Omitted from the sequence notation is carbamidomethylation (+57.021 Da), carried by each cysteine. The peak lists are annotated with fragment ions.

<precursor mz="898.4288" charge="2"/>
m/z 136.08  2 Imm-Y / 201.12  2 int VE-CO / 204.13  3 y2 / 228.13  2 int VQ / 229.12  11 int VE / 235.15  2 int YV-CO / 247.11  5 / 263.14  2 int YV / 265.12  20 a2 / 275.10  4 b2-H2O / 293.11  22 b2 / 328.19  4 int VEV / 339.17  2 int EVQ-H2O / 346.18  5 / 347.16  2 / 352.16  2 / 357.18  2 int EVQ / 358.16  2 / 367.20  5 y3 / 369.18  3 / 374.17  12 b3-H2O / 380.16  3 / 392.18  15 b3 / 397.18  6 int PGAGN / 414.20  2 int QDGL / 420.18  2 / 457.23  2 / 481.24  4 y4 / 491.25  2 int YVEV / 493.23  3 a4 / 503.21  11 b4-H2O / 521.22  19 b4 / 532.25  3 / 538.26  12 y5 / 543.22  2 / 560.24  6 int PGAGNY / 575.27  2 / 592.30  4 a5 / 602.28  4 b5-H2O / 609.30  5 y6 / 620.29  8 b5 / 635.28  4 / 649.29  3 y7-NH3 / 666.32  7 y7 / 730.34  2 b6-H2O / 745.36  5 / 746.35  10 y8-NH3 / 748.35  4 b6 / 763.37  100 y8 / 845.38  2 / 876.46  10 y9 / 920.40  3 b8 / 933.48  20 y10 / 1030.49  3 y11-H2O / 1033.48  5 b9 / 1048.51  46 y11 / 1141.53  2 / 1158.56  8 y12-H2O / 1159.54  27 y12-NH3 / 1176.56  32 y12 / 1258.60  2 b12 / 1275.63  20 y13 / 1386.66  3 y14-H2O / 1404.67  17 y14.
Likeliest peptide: EYVEVQDGLPGAGNYGK
Certainty: secure, 99%
Next best: none found
Modified residues: none
Formula: C79H118N20O28
Monoisotopic mass: 1794.8424 Da
Mass error: +0.3 ppm
Share of listed intensity explained: 92%
Cleavages seen: 14 of 16
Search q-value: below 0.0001
Observed mass: 1794.843 Da

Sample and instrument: Sampled organism(s): Sus scrofa domesticus. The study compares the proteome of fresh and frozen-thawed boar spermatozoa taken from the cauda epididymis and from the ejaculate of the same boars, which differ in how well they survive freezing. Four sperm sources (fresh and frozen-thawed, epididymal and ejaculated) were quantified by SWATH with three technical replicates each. Recorded for this sample: material: spermatozoa. Proteins were subjected to digestion with trypsin. Data were collected on TripleTOF 5600.